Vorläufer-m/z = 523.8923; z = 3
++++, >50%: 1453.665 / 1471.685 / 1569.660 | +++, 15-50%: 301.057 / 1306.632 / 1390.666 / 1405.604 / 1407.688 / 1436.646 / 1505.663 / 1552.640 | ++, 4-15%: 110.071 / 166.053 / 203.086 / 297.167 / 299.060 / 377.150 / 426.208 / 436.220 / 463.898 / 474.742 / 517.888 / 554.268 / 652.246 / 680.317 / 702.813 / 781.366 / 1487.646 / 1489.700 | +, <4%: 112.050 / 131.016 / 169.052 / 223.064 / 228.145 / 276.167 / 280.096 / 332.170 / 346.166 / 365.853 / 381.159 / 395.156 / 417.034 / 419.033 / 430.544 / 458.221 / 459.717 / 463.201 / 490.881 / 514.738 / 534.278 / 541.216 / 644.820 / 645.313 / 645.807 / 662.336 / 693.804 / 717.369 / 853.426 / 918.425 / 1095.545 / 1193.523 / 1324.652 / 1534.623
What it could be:
* RAS[+79.9663]EQHTRFPNM[+15.9949]: near certain
Calculated mass: 1568.6555 Da | Precursor mass error: -0.3 ppm | Cleavages seen: 7 of 11 | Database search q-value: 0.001 | Source protein: Dedicator of cytokinesis protein 1 (A0A913YEG9) | Location: 1788-1799 | Taxon: Exaiptasia diaphana
Fragment ions: 110.07 is immonium H; 166.05 is y1; 228.15 is b2; 280.10 is y2; 297.17 is b3-H3PO4; 346.17 is b6-H3PO4++; 377.15 is y3; 426.21 is b4-H3PO4; 459.72 is y7++; 474.74 is b8-H3PO4++; 517.89 is prec-H2O+++; 554.27 is b5-H3PO4; 652.25 is b5; 680.32 is y5; 693.80 is b11-H2O++; 702.81 is b11++; 717.37 is y6-CH4SO; 781.37 is y6; 918.43 is y7; 1095.55 is b9-H3PO4; 1193.52 is b9; 1306.63 is b11-H3PO4; 1569.66 is prec

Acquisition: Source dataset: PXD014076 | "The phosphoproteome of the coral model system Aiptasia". Species sampled: Exaiptasia diaphana. Sample conditions: material: whole anemones; extract: TiO2 phosphopeptide enrichment after high pH fractionation. Digestion was done with trypsin. These are deconvoluted peaks, so an ion of higher charge, the precursor included, can appear at its 1+ m/z.